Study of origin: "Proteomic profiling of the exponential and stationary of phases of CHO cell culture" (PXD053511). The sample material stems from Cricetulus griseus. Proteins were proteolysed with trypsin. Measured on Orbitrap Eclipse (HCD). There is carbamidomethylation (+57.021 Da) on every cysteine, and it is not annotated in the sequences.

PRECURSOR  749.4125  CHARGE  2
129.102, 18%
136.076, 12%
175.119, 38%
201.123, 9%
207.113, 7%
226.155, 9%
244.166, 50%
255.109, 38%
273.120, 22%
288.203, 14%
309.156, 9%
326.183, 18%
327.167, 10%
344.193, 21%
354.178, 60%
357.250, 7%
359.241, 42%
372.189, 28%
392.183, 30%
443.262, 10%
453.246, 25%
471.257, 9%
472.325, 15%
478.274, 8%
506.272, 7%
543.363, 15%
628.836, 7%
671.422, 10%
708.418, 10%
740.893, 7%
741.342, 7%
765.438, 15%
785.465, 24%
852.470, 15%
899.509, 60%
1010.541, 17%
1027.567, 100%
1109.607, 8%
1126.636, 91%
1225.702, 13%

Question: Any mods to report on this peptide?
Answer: No, nothing to report.

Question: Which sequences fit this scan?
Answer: {"GGGTVVQNNQAIALR": 0.99}

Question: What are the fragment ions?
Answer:
ion	m/z
y1	175.119
internal TV	201.123
b4-18	255.109
b4	273.120
y2	288.203
a5	344.193
b5-18	354.178
y3	359.241
b5	372.189
a6	443.262
b6-18	453.246
b6	471.257
y4	472.325
y5	543.363
y6	671.422
prec-17^2	740.893
y7	785.465
y8	899.509
y9-17	1010.541
y9	1027.567
y10-17	1109.607
y10	1126.636
y11	1225.702

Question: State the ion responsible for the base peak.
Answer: What appears at m/z 1027.567 is y9, namely the last 9 residues (QNNQAIALR), charge 1+.

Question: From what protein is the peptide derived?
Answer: Kinesin-like protein (H671_3g9463, A0A061IA72), residues 949 to 963 (shared; other genes: 2).

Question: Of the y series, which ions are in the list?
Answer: y1, y2, y3, y4, y5, y6, y7, y8, y9, y10 and y11.